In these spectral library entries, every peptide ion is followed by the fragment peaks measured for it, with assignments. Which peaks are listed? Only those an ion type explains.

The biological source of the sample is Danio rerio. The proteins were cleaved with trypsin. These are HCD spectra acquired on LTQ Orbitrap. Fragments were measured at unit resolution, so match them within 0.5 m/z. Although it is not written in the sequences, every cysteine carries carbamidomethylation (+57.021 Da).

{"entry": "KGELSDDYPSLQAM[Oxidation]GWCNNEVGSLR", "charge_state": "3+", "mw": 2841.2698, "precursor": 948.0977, "msms": [[432.3, 90, "y(4)"], [524.7, 23, "y(9)^2+"], [531.3, 27, "y(5)"], [667.5, 42, "b(12)^2+"], [888.5, 53, "y(8)"], [890.5, 19, "b(8)-H2O"], [908.4, 68, "b(8)"], [968.2, 20, "y(17)^2+"], [1048.5, 100, "y(9)"], [1074.5, 22, "b(10)-H2O"], [1092.5, 33, "b(10)"], [1093.4, 17, "b(10) isotope"], [1148.0, 29, "b(20)-NH3^2+ or b(20)-H2O^2+"], [1205.6, 33, "b(11)"], [1234.5, 20, "y(10)"], [1291.6, 71, "y(11)"], [1292.6, 49, "y(11) isotope"], [1333.6, 30, "b(12)"], [1438.6, 20, "y(12)"], [1509.8, 21, "y(13)"]]}
Chance of being right: 0.99

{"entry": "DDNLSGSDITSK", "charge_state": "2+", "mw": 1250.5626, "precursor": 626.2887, "msms": [[129.2, 7, "y(1)-H2O"], [147.2, 4, "y(1)"], [203.2, 7, "a(2)"], [231.0, 13, "b(2)"], [234.2, 9, "y(2)"], [327.2, 5, "b(3)-H2O"], [335.2, 17, "y(3)"], [345.1, 37, "b(3)"], [430.1, 10, "a(4)"], [448.2, 6, "y(4)"], [458.2, 8, "b(4)"], [617.5, 18, "parent-H2O^2+"], [650.3, 7, "y(6)"], [707.4, 37, "y(7)"], [708.4, 7, "y(7) isotope"], [794.3, 100, "y(8)"], [795.3, 22, "y(8) isotope"], [907.4, 16, "y(9)"], [908.4, 5, "y(9) isotope"], [1021.5, 5, "y(10)"]]}
Chance of being right: 0.99

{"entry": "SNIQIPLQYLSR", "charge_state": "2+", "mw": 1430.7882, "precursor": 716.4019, "msms": [[136.1, 3, "imm Y"], [185.1, 2, "b(2)-NH3"], [202.1, 30, "b(2)"], [287.2, 3, "a(3)"], [315.2, 18, "b(3)"], [415.2, 3, "a(4)"], [426.1, 6, "b(4)-NH3"], [438.9, 3, "y(7)^2+"], [443.2, 13, "b(4)"], [495.4, 2, "y(8)^2+"], [521.2, 2, "y(4)-NH3"], [528.2, 2, "a(5)"], [539.4, 5, "b(5)-NH3"], [556.3, 6, "b(5)"], [666.3, 3, "y(5)"], [779.5, 4, "y(6)"], [876.4, 100, "y(7)"], [877.4, 39, "y(7) isotope"], [989.5, 26, "y(8)"], [990.5, 9, "y(8) isotope"], [1100.6, 4, "y(9)-NH3"], [1117.6, 20, "y(9)"], [1118.5, 11, "y(9) isotope"], [1230.7, 3, "y(10)"]]}
Chance of being right: 0.99